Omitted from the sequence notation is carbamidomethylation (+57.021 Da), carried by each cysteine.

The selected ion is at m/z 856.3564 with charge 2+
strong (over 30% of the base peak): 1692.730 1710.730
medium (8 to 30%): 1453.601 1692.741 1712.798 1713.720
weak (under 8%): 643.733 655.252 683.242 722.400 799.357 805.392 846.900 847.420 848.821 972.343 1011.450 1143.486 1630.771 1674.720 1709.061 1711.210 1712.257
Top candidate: DY[Phospho]QTLPDGHMPAMR (0.40); alternatively DYQT[Phospho]LPDGHMPAMR (0.20); alternatively none of these (0.40)
These differ only in where the modification sits.
Observed mass: 1710.698 Da
Fragment annotation, assuming the first: {"b5-H2O": 683.242, "y7": 799.357, "y9": 1011.450}

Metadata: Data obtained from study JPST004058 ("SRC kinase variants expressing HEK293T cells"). Taxon: Homo sapiens. Digested with trypsin.